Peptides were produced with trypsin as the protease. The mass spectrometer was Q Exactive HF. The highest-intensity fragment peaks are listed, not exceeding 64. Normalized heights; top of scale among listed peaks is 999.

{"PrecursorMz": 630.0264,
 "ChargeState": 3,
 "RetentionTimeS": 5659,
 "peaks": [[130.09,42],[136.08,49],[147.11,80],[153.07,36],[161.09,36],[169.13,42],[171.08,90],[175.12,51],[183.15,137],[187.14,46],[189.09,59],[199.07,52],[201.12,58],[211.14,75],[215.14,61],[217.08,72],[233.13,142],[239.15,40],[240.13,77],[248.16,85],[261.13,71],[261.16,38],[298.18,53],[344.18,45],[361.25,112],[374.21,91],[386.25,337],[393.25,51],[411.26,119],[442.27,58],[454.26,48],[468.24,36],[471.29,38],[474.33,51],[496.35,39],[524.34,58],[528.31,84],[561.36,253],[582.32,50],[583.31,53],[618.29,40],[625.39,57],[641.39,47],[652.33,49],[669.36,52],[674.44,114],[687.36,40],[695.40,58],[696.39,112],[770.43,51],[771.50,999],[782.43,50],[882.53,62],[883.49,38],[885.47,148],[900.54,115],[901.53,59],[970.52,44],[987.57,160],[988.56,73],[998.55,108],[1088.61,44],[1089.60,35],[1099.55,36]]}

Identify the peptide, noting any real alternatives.
QKTIELSTSEPISLLTK (0.99)

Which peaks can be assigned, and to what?
y1	147.11
y2	248.16
y3	361.25
y4	474.33
y5	561.36
y6	674.44
y7	771.50
y7 2+	386.25
y8	900.54
y9	987.57
y10	1088.61
b4	471.29
y1-NH3	130.09
y8-H2O	882.53
b2-H2O	239.15
b2-NH3	240.13
b4-NH3	454.26
b5-H2O	582.32
b5-NH3	583.31
b6-H2O	695.40
b6-NH3	696.39
b7-H2O	782.43
b8-H2O	883.49
b9-H2O	970.52
b10-H2O	1099.55
internal-ST-CO	161.09
internal-ST-H2O	171.08
internal-PI-CO	183.15
internal-TI-CO	187.14
internal-ST	189.09
internal-SE-H2O	199.07
internal-LS	201.12
internal-PI	211.14
internal-TI	215.14
internal-SE	217.08
internal-PIS	298.18
internal-TIE	344.18
internal-PISL	411.26
internal-PISLL	524.34
internal-PISLLT	625.39

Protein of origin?
serine-type D-Ala-D-Ala carboxypeptidase (BATR1942_10020, A0ABM5LYH5), residues 302 to 318.

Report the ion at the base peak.
Peak at m/z 771.50, assigned y7: the last 7 residues (PISLLTK), charge 1+.